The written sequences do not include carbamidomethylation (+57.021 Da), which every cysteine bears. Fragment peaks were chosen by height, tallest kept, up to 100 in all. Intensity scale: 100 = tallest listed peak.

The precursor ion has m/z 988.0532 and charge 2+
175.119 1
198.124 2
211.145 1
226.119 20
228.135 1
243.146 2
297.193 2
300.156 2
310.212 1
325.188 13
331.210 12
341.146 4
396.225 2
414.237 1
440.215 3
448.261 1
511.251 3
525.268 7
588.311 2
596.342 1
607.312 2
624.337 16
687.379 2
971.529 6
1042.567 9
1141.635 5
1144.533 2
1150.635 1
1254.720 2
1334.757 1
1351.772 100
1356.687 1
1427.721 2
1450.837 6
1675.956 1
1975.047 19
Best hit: ALDPQVPIVAGNIVAADGVR
Confidence: confident
Mods: none
Molecular formula: C87H147N25O27
Calculated mass: 1974.0898 Da
Precursor error: +1.0 ppm
Matched intensity: 86%
Cleavages seen: 11 of 19
Precursor neutral mass: 1974.092 Da
Assigned peaks: 175.119 [y1]; 331.210 [y3]; 588.311 [y6]; 687.379 [y7]; 971.529 [y10]; 1042.567 [y11]; 1141.635 [y12]; 1254.720 [y13]; 1351.772 [y14]; 1450.837 [y15]; 1675.956 [y17]; 300.156 [b3]; 525.268 [b5]; 624.337 [b6]; 1334.757 [y14-NH3]; 607.312 [b6-NH3]; 596.342 [a6]; 198.124 [int. PQ-CO]; 211.145 [int. PI]; 226.119 [int. PQ]; 228.135 [int. QV]; 310.212 [int. VPI]; 325.188 [int. PQV]; 341.146 [int. DPQ]; 440.215 [int. DPQV]

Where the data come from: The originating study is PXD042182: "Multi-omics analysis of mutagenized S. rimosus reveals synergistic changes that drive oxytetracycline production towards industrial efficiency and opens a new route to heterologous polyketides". The sample derives from Streptomyces rimosus subsp. rimosus. Proteolysis: trypsin. Which instrument? Q Exactive HF. Processing: isotope clusters collapsed and converted to charge 1; other peaks left as measured.